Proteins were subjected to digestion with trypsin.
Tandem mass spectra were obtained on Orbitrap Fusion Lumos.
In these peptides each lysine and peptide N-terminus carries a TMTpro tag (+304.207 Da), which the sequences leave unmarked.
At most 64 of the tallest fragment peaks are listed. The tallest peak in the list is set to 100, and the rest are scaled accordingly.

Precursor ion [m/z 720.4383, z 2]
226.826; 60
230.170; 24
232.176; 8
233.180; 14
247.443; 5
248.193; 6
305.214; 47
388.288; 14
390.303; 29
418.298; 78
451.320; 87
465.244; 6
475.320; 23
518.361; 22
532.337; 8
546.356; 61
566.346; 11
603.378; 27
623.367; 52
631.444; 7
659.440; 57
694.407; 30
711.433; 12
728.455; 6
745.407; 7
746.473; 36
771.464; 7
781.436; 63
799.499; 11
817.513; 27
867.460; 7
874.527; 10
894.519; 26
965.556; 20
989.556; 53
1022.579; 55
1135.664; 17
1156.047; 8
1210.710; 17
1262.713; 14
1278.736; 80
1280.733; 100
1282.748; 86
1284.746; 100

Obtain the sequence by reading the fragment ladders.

Taking the precursor at m/z 720.4383 with its charge of 2+, we get a neutral mass of 1438.862 Da.

y series, C-terminal residue first, counted from water plus a proton (19.018):
y1 451.320: +432.302 = K(+304.21)
y2 566.346: +115.026 = D
y3 623.367: +57.021 = G
y4 694.407: +71.040 = A
y5 781.436: +87.029 = S
y6 894.519: +113.083 = L/I
y7 965.556: +71.037 = A
y8 1022.579: +57.023 = G
Between the last y ion and the whole peptide (MH+): 417.29 = L/I with the terminal +304.21

b ladder, read from the N-terminal end, beginning with a proton (1.007):
b1 418.298: +417.291 = L/I with the terminal +304.21
b2 475.320: +57.022 = G
b3 546.356: +71.036 = A
b4 659.440: +113.084 = L/I
b5 746.473: +87.033 = S
b6 817.513: +71.040 = A
b7 874.527: +57.014 = G
b8 989.556: +115.029 = D
What remains between the final b ion and the whole peptide (MH+, less water)? 432.30 = K(+304.21)

LGALSAGDK matches; calculated mass 1438.864 Da. Caveat: nothing in these steps tells L from I.

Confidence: confident, 99%
Fragment annotation: 451.320 y1, 418.298 b1, 781.436 y5, 546.356 b3, 659.440 b4, 1022.579 y8, 989.556 b8, 623.367 y3, 305.214 intact tag, 746.473 b5, 694.407 y4, 390.303 a1, 817.513 b6, 894.519 y6, 475.320 b2, 518.361 a3, 965.556 y7, 711.433 parent-18^2, 799.499 b6-18, 566.346 y2, 874.527 b7, 631.444 a4, 728.455 b5-18